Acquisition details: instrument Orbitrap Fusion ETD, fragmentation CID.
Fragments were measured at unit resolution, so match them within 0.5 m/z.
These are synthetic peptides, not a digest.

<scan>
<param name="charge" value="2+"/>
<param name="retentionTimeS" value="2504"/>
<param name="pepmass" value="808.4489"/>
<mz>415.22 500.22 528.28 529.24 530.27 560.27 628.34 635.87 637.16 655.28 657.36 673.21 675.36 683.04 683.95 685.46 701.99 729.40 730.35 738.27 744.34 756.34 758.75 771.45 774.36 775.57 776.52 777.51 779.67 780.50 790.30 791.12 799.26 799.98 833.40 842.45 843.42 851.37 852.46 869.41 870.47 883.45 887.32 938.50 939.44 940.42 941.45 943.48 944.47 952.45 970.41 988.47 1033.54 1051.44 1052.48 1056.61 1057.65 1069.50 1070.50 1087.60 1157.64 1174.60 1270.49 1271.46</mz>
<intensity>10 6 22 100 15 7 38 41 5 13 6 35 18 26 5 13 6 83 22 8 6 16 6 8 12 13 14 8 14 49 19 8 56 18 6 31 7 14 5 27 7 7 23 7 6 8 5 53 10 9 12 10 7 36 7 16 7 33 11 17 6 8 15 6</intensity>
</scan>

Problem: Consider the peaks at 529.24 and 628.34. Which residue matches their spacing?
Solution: Observed 99.10, residue mass 99.07, matched to valine (V).

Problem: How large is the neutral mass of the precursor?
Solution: With 1.00728 as the proton mass, (m/z − 1.00728) × 2 = 1614.883 Da.

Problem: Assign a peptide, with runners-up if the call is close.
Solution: LEDTTLTITVPAVSR
How sure: confident

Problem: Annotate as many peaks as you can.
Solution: 415.22: y4-NH3; 529.24: y5; 530.27: y5 M+1; 560.27: b5; 628.34: y6; 655.28: b6-H2O; 673.21: b6; 729.40: y7; 730.35: y7 M+1; 756.34: b7-H2O; 774.36: b7; 799.26: precursor-H2O++; 842.45: y8; 843.42: y8 M+1; 869.41: b8-H2O; 870.47: b8-H2O M+1; 887.32: b8; 943.48: y9; 944.47: y9 M+1; 970.41: b9-H2O; 988.47: b9; 1056.61: y10; 1057.65: y10 M+1; 1069.50: b10-H2O; 1070.50: b10-H2O M+1; 1087.60: b10; 1157.64: y11

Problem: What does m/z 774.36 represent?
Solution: The signal at m/z 774.36 is annotated b7: the first 7 residues (LEDTTLT), charge 1+.